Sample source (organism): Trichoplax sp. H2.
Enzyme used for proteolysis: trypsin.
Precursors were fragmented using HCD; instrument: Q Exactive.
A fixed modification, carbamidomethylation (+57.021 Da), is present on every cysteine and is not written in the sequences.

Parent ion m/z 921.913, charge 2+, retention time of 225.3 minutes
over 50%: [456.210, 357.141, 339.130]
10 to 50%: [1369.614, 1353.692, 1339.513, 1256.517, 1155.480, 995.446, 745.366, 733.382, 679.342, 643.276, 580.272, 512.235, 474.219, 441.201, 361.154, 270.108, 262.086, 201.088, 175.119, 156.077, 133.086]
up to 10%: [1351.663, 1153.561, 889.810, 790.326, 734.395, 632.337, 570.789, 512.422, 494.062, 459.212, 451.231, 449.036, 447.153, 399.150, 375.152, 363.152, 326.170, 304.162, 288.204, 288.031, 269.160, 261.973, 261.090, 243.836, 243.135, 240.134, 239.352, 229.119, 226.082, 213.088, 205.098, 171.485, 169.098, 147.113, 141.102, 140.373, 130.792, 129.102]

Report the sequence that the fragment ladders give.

Precursor record: m/z 921.913 | charge 2+ | neutral mass 1841.811 Da.

Beginning at water plus a proton (19.018), read the y ions from the C-terminus:
y1 175.119: +156.101 = R
y2 304.162: +129.043 = E
y3 451.231: +147.069 = F
y4 580.272: +129.041 = E
y5 679.342: +99.070 = V
y 995.446: +316.104 = residues not identified by this step
y 1155.480: +160.034 = C(+57.02)
y 1256.517: +101.037 = T
y 1369.614: +113.097 = L/I
Between the last y ion and the whole peptide (MH+): 473.20 = residues not identified by this step

b ions read from the N-terminal end; the starting point is a proton (1.007):
b2 201.088: +200.081 = a gap consistent with A + E
b4 375.152: +174.064 = maybe S + S
b5 474.219: +99.067 = V

Result: <gap 200.081><gap 174.064>VLTC<gap 316.104>VEFER, incomplete where a mass is shown. Each L may be isoleucine.

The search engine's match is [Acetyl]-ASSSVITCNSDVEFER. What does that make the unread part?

200.081 = [Acetyl]-AS (calculated 200.080)
174.064 = SS (calculated 174.064)
316.104 = NSD (calculated 316.102)
Total: 1841.810 Da calculated, 1841.811 Da from the precursor.

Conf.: 0.99
Interpreted peaks: y1 175.119, y2 304.162, y3 451.231, y4 580.272, y5 679.342, y8 995.446, y9 1155.480, y10 1256.517, y11 1369.614, b2 201.088, b4 375.152, b5 474.219, b3-H2O 270.108, b4-H2O 357.141, b5-H2O 456.210, int. VE 229.119, int. TC 262.086